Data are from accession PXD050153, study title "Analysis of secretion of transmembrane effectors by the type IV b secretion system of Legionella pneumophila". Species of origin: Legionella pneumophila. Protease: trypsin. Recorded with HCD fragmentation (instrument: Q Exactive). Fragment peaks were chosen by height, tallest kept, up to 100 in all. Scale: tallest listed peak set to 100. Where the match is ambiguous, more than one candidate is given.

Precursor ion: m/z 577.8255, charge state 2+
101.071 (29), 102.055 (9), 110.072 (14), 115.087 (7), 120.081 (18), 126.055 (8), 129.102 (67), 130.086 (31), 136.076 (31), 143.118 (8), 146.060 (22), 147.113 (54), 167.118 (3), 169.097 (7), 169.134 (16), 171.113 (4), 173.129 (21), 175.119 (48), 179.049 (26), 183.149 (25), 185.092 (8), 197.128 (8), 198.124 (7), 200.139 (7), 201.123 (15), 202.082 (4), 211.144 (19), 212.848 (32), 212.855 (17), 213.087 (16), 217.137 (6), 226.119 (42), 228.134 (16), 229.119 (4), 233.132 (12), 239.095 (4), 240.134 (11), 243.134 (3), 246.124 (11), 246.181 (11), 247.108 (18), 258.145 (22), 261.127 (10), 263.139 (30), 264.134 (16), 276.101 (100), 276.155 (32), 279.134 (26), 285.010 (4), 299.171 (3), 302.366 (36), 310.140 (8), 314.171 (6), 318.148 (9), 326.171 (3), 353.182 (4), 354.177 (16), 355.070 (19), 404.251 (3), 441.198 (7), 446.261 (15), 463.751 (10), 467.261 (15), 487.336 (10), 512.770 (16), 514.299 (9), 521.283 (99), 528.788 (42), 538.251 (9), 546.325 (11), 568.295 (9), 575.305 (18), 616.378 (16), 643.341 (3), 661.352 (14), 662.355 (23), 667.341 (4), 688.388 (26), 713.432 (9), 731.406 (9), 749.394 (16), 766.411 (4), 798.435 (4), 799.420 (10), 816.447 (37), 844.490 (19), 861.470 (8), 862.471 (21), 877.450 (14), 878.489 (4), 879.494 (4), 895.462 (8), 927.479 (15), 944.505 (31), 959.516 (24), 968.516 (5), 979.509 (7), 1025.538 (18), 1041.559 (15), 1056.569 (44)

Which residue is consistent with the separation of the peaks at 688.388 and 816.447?
The distance between the peaks is 128.059, which fits the residue mass of glutamine (Q), 128.059.

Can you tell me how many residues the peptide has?
10 amino acid residues.

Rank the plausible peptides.
- LPQQIEAVEK [very high]

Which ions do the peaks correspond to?
101.071 is imm Q, 102.055 is imm E, 129.102 is y1-H2O, 130.086 is y1-NH3, 147.113 is y1, 183.149 is a2, 211.144 is b2, 258.145 is y2-H2O, 276.155 is y2, 314.171 is internal-IEA, 354.177 is internal-PQQ, 446.261 is y4, 463.751 is y8-H2O++, 467.261 is b4, 512.770 is y9-NH3++, 521.283 is y9++, 575.305 is y5, 667.341 is internal-PQQIEA, 688.388 is y6, 798.435 is y7-H2O, 799.420 is y7-NH3, 816.447 is y7, 862.471 is b8-NH3, 879.494 is b8, 927.479 is y8-NH3, 944.505 is y8, 1041.559 is y9

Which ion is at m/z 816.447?
Assignment for m/z 816.447: y7, i.e. the last 7 residues (QIEAVEK), charge 1+.